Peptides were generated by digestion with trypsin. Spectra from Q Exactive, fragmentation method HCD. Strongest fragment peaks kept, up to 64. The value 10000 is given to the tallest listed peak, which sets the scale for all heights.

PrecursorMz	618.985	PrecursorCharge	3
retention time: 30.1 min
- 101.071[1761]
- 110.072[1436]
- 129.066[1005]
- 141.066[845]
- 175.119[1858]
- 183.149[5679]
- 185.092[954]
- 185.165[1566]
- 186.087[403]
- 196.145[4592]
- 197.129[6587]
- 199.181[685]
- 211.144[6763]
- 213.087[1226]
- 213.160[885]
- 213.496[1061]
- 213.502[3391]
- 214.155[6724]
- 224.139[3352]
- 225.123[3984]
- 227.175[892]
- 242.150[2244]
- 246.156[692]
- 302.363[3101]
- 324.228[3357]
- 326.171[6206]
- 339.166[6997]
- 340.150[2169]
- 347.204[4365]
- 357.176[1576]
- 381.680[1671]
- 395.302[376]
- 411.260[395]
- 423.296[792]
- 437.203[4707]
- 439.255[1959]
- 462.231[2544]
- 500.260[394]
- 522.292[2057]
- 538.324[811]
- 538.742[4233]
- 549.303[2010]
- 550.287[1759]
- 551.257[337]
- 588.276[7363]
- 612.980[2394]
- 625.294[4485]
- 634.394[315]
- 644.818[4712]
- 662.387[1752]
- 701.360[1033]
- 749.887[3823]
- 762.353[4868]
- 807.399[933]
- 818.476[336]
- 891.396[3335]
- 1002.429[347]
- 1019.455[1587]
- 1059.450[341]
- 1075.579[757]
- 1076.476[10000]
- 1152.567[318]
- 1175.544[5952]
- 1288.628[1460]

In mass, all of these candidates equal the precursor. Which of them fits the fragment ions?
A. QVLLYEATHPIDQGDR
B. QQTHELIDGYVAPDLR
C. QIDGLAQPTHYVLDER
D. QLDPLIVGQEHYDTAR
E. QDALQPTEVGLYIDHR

Candidate D. In terms of matched b and y ions, the counts are 1 for A, 1 for B, 5 for C, 20 for D and 2 for E.

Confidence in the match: 99%
Fragment annotation: 101.071 a1, 110.072 imm H, 175.119 y1, 183.149 PL-CO internal, 185.092 DP-CO internal, 185.165 IV-CO internal, 186.087 GQ internal, 199.181 LI-CO internal, 211.144 PL internal, 213.087 DP internal, 213.160 IV internal, 214.155 a2, 224.139 b2-H2O, 225.123 b2-NH3, 227.175 LI internal, 242.150 b2, 246.156 y2, 324.228 PLI internal, 326.171 LDP internal, 339.166 b3-H2O, 340.150 b3-NH3, 347.204 y3, 357.176 b3, 381.680 y6^2+, 423.296 PLIV internal, 437.203 b4-NH3, 439.255 LDPL internal, 462.231 y4, 500.260 y13^3+, 538.742 y9^2+, 549.303 b5-H2O, 550.287 b5-NH3, 588.276 y10^2+, 612.980 parent-H2O^3+, 625.294 y5, 644.818 y11^2+, 662.387 b6-H2O, 701.360 y12^2+, 749.887 y13^2+, 762.353 y6, 807.399 y14^2+, 818.476 b8-H2O, 891.396 y7, 1002.429 y8-NH3, 1019.455 y8, 1059.450 y9-NH3, 1075.579 b10-H2O, 1076.476 y9, 1175.544 y10, 1288.628 y11